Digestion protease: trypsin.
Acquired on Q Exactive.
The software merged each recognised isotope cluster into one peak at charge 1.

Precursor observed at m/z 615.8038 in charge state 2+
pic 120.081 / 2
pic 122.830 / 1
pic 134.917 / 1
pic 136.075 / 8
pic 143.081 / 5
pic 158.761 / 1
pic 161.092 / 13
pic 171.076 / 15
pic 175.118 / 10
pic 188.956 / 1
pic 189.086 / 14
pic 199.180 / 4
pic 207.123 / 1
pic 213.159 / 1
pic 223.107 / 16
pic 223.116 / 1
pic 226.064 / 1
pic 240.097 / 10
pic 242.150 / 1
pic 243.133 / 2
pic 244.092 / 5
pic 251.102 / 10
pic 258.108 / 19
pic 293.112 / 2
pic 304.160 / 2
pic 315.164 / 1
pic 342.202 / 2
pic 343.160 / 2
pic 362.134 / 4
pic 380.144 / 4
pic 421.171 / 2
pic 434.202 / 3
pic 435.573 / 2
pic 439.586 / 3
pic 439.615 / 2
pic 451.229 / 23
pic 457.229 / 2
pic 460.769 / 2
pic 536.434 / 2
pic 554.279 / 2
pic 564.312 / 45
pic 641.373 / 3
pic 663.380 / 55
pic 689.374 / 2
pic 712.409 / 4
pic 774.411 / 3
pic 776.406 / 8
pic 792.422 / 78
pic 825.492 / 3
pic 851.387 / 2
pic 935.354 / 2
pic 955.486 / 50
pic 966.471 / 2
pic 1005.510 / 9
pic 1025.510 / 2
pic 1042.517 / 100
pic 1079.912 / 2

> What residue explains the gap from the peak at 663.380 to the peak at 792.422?
gap=129.042; residue=glutamate (E); residue mass=129.043

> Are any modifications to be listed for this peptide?
No, nothing to report.

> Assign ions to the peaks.
* 175.118 = y1
* 304.160 = y2
* 451.229 = y3
* 564.312 = y4
* 663.380 = y5
* 792.422 = y6
* 955.486 = y7
* 1042.517 = y8
* 189.086 = b2
* 434.202 = y3-NH3
* 774.411 = y6-H2O
* 171.076 = b2-H2O
* 258.108 = b3-H2O
* 421.171 = b4-H2O
* 161.092 = a2
* 213.159 = int VL
* 223.107 = int SY-CO
* 251.102 = int SY
* 293.112 = int YE
* 342.202 = int EVL
* 362.134 = int SYE-H2O
* 380.144 = int SYE
* 120.081 = immonium F
* 136.075 = immonium Y

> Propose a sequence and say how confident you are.
  STSYEVLFER 0.99